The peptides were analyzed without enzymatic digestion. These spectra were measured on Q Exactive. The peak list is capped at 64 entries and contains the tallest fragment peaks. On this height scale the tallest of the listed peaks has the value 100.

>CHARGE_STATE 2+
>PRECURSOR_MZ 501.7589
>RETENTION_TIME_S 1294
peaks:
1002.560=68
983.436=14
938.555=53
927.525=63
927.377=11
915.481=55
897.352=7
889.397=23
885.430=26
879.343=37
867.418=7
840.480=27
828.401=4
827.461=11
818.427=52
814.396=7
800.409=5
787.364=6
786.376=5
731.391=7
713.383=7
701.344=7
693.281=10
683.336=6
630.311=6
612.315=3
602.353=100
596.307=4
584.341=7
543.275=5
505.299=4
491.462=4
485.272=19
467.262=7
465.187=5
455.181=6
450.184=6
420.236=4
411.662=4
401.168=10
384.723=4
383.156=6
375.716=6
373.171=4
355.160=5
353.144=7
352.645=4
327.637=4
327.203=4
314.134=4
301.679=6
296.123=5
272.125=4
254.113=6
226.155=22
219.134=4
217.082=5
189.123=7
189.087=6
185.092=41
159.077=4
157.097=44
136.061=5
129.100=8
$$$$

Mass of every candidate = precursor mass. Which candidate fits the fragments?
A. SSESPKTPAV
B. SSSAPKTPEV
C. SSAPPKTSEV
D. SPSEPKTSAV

Choose D, SPSEPKTSAV. Matched b and y ion counts: 4 for A, 2 for B, 2 for C and 12 for D.

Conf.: 99%
Marked peaks: y6 = 602.353 | y9 = 915.481 | y8 = 818.427 | a2 = 157.097 | b2 = 185.092 | b9 = 885.430 | internal-PK = 226.155 | internal-PKTSA = 485.272 | b4 = 401.168 | b8 = 814.396 | y7-18 = 713.383 | y7 = 731.391 | y2 = 189.123 | y6-18 = 584.341 | b9-18 = 867.418 | internal-TS = 189.087 | b3-18 = 254.113 | y6^2 = 301.679 | b4-18 = 383.156 | internal-SE = 217.082 | internal-PSE-18 = 296.123 | y5 = 505.299 | internal-PSE = 314.134 | internal-SA = 159.077 | internal-PKT = 327.203 | b3 = 272.125 | a4 = 373.171